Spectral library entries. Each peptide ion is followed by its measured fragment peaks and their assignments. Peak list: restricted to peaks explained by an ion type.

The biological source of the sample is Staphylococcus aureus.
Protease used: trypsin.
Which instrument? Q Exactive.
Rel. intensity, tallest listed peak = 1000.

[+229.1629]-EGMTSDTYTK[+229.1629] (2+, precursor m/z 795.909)
> 136.076 | 100 = Y immonium
> 230.170 | 1000 = tag ion
> 331.218 | 213 = a1
> 359.213 | 416 = b1
> 376.276 | 453 = y1
> 416.234 | 246 = b2
> 477.323 | 338 = y2
> 519.280 | 183 = a3
> 547.275 | 302 = b3
> 620.327 | 72 = a4
> 640.387 | 222 = y3
> 648.322 | 198 = b4
> 707.357 | 42 = a5
> 717.345 | 36 = b5-H2O
> 735.354 | 97 = b5
> 741.434 | 696 = y4
> 786.902 | 289 = prec-H2O²⁺
> 832.371 | 43 = b6-H2O
> 850.381 | 858 = b6
> 856.460 | 139 = y5
> 923.432 | 45 = a7
> 933.419 | 49 = b7-H2O
> 943.494 | 210 = y6
> 951.429 | 220 = b7
> 1044.541 | 233 = y7
> 1086.497 | 109 = a8
> 1096.482 | 45 = b8-H2O
> 1114.492 | 190 = b8
> 1175.581 | 72 = y8
> 1187.545 | 36 = a9
> 1197.528 | 48 = b9-H2O
> 1215.542 | 122 = b9
> 1232.603 | 311 = y9
Conf.: 99%

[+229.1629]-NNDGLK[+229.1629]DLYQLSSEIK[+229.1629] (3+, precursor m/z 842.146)
> 136.076 | 43 = Y immonium
> 230.170 | 690 = tag ion
> 316.218 | 40 = a1
> 344.213 | 124 = b1
> 376.275 | 550 = y1
> 430.261 | 30 = a2
> 458.255 | 75 = b2
> 489.359 | 338 = y2
> 573.282 | 652 = b3
> 618.401 | 123 = y3
> 630.303 | 54 = b4
> 643.397 | 75 = int DGLK[+229.1629]
> 705.434 | 252 = y4
> 715.393 | 45 = a5
> 743.388 | 73 = b5
> 774.456 | 30 = y5-H2O
> 792.466 | 514 = y5
> 836.142 | 58 = prec-H2O³⁺
> 905.550 | 287 = y6
> 1016.583 | 64 = y7-NH3
> 1033.609 | 153 = y7
> 1072.650 | 36 = a6
> 1100.646 | 113 = b6
> 1196.672 | 109 = y8
> 1198.648 | 42 = b7-NH3
> 1215.672 | 1000 = b7
> 1300.763 | 50 = a8
> 1309.756 | 121 = y9
> 1328.756 | 316 = b8
> 1424.784 | 42 = y10
> 1463.824 | 151 = a9
> 1491.819 | 328 = b9
> 1591.882 | 139 = a10
> 1602.854 | 45 = b10-NH3
> 1619.877 | 479 = b10
> 1704.967 | 42 = a11
> 1732.962 | 160 = b11
> 1782.044 | 42 = y11
> 1801.980 | 43 = b12-H2O
> 1819.992 | 81 = b12
> 1889.014 | 40 = b13-H2O
> 1907.023 | 30 = b13
> 1952.146 | 221 = y13
> 2008.072 | 31 = a14
> 2018.058 | 36 = b14-H2O
> 2036.066 | 101 = b14
> 2149.154 | 34 = b15
Conf.: 99%

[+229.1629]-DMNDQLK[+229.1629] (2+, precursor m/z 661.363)
> 230.170 | 714 = tag ion
> 345.197 | 485 = b1
> 358.136 | 14 = int NDQ
> 359.249 | 16 = y1-NH3
> 361.117 | 13 = int MND
> 376.276 | 511 = y1
> 448.243 | 107 = a2
> 476.238 | 152 = b2
> 489.177 | 13 = int MNDQ
> 489.360 | 225 = y2
> 562.285 | 51 = a3
> 590.280 | 157 = b3
> 599.408 | 50 = y3-H2O
> 600.392 | 139 = y3-NH3
> 617.418 | 520 = y3
> 652.358 | 119 = prec-H2O²⁺
> 687.296 | 22 = b4-H2O
> 705.307 | 1000 = b4
> 714.436 | 14 = y4-H2O
> 715.419 | 17 = y4-NH3
> 732.445 | 125 = y4
> 805.371 | 82 = a5
> 816.338 | 16 = b5-NH3
> 829.461 | 31 = y5-NH3
> 833.366 | 431 = b5
> 846.488 | 145 = y5
> 918.456 | 91 = a6
> 946.449 | 228 = b6
> 977.529 | 248 = y6
Conf.: 99%

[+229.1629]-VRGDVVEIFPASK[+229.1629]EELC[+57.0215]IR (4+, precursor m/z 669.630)
> 102.055 | 35 = E immonium
> 112.087 | 20 = R-NH3 immonium
> 120.081 | 298 = F immonium
> 133.043 | 26 = C(cam) immonium
> 141.102 | 29 = int PA-CO
> 158.092 | 21 = y1-NH3
> 169.097 | 30 = int PA
> 175.119 | 142 = y1
> 215.139 | 27 = int EI-CO
> 229.118 | 29 = int VE
> 230.170 | 90 = tag ion
> 243.134 | 19 = int EI
> 243.173 | 22 = b2²⁺
> 288.203 | 22 = y2
> 431.207 | 26 = y3-NH3
> 448.234 | 29 = y3
> 561.318 | 90 = y4
> 613.387 | 27 = int PASK[+229.1629]
> 640.361 | 76 = b4-NH3
> 657.388 | 598 = b4
> 690.359 | 67 = y5
> 739.430 | 89 = b5-NH3
> 742.428 | 38 = int PASK[+229.1629]E
> 756.456 | 115 = b5
> 819.403 | 62 = y6
> 827.530 | 86 = a6
> 838.501 | 35 = b6-NH3
> 855.525 | 121 = b6
> 871.472 | 70 = int PASK[+229.1629]EE
> 956.572 | 177 = a7
> 967.541 | 79 = b7-NH3
> 984.567 | 1000 = b7
> 1069.656 | 107 = a8
> 1097.651 | 431 = b8
> 1176.667 | 23 = y7
> 1216.725 | 103 = a9
> 1244.720 | 243 = b9
> 1263.693 | 115 = y8
> 1334.730 | 125 = y9
> 1413.775 | 29 = y10-H2O
> 1431.782 | 874 = y10
> 1578.851 | 271 = y11
> 1691.933 | 86 = y12
> 1820.977 | 78 = y13
> 1920.046 | 27 = y14
> 2019.115 | 63 = y15
> 2115.183 | 40 = b15
Conf.: 99%

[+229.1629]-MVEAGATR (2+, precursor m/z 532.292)
> 112.087 | 164 = R-NH3 immonium
> 157.108 | 30 = y1-H2O
> 158.092 | 321 = y1-NH3
> 173.092 | 53 = int AT
> 175.119 | 886 = y1
> 229.119 | 36 = int VE
> 230.170 | 695 = tag ion
> 259.140 | 343 = y2-NH3
> 276.166 | 70 = y2
> 333.215 | 254 = a1
> 347.203 | 33 = y3
> 361.210 | 520 = b1
> 387.198 | 60 = y4-NH3
> 404.225 | 79 = y4
> 432.284 | 94 = a2
> 458.236 | 69 = y5-NH3
> 460.279 | 287 = b2
> 475.262 | 639 = y5
> 561.326 | 104 = a3
> 586.294 | 32 = y6-H2O
> 589.321 | 672 = b3
> 604.304 | 230 = y6
> 632.362 | 48 = a4
> 660.358 | 308 = b4
> 689.386 | 28 = a5
> 699.369 | 33 = b5-H2O
> 703.373 | 490 = y7
> 717.380 | 1000 = b5
> 760.421 | 246 = a6
> 788.416 | 659 = b6
> 871.459 | 48 = b7-H2O
> 889.458 | 120 = b7
Conf.: 99%